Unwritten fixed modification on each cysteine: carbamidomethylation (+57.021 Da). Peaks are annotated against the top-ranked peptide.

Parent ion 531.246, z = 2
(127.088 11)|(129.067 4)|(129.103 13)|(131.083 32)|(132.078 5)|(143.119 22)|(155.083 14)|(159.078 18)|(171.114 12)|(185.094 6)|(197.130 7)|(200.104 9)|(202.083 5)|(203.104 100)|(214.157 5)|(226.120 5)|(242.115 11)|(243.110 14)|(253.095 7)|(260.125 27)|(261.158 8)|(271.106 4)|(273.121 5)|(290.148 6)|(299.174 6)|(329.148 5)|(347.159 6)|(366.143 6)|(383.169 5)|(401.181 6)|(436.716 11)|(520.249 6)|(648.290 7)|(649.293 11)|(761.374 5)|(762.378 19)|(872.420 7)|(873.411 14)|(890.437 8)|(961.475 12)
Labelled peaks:
203.104 y2+
131.083 a2+
260.125 y3+
159.078 b2+
155.083 GP internal
243.110 GGQ internal
242.115 y3-H2O+
127.088 GP-CO internal
299.174 GQL internal
347.159 y4+
185.094 y2-H2O+
401.181 b5+
383.169 b5-H2O+
329.148 y4-H2O+
202.083 NS internal
273.121 b4+
129.067 AG internal
Putative IDs:
  SAGGQLNSSGPS	0.99
Theoretical neutral mass: 1060.4785 Da | Bonds covered: 6 of 11 | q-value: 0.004 | Termini: one end was not made by the enzyme

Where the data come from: Enzyme used for proteolysis: trypsin. Acquired on Orbitrap Exploris 480 with HCD.